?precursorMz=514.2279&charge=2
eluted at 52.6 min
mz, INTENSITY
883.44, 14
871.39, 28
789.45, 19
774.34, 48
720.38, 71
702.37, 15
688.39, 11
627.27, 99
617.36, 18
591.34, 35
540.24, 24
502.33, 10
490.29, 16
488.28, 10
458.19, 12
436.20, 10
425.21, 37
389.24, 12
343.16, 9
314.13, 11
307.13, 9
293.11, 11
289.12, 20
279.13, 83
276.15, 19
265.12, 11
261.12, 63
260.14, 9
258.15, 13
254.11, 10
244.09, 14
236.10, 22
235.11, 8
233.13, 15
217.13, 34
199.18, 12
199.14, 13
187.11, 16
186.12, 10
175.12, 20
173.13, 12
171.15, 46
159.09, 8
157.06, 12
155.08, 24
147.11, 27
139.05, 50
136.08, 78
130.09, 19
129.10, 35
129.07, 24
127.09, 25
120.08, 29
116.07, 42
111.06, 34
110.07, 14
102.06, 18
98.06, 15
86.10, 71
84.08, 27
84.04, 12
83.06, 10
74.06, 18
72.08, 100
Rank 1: [Acetyl]-GGPFSDSYR
Estimated confidence: moderate
Assigned peaks: y1 (175.12) | y3 (425.21) | y4 (540.24) | y5 (627.27) | y6 (774.34) | y7 (871.39) | y7++ (436.20) | b2 (157.06) | b3 (254.11) | b2-H2O (139.05) | b3-H2O (236.10) | a2 (129.07) | immonium F (120.08) | immonium Y (136.08)

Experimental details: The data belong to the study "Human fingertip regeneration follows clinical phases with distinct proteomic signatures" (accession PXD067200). Taxonomy: Homo sapiens. Human fingertip amputations were treated with a silicone finger cap with a reservoir from which wound fluid was collected at regular intervals during regeneration. Wound fluid proteomes were profiled by gel-based LC-MS/MS to characterize four clinically defined regeneration phases (coagulation, hypergranulation, proliferation, epithelialization). Each wound fluid sample was separated on a gel and cut into several regions that were measured separately. Conditions of this sample: material: wound fluid; clinical group: fingertip amputation wound; treatment: silicone finger cap. Proteins were subjected to digestion with trypsin. Recorded on Q Exactive HF.